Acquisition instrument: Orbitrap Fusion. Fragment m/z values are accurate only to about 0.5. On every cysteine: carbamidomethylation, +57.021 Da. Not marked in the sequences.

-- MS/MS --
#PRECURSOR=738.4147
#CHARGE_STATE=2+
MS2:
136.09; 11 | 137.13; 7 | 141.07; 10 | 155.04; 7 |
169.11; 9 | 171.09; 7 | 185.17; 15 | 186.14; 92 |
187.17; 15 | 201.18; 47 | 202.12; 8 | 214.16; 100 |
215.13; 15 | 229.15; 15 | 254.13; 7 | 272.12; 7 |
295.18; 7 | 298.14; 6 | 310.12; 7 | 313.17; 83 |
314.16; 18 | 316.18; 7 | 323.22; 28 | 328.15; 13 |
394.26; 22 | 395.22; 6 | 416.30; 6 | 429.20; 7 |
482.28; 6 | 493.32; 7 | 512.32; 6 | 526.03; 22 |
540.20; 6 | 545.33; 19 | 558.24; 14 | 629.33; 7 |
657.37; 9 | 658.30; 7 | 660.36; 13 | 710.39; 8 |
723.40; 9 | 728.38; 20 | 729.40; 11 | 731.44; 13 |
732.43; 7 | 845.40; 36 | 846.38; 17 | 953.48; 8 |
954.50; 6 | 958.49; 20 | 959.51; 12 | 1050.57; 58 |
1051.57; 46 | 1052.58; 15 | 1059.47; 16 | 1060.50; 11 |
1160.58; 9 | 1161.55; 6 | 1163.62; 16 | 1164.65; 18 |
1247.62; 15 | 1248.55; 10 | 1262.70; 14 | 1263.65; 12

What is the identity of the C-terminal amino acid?
Residue: lysine (K).

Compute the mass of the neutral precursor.
(m/z − 1.00728) × 2 = 1474.815 Da.

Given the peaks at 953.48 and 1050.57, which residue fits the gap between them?
Spacing 97.09 -> proline (P), residue mass 97.05.

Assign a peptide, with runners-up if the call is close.
NVVLPTETEVAPAK[Label:13C(6)15N(2)] (99%)

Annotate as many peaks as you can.
- y_1+, 155.04
- y_3+, 323.22
- y_4+, 394.26
- y_5+, 493.32
- y_7+, 723.40
- y_9+, 953.48
- y_10+, 1050.57
- y_10++, 526.03
- y_11+, 1163.62
- y_12+, 1262.70
- b_2+, 214.16
- b_3+, 313.17
- b_3-H2O+, 295.18
- a_2+, 186.14
- y_4+ 13C, 395.22
- y_10+ 13C, 1051.57
- y_12+ 13C, 1263.65

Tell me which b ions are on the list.
b2 and b3.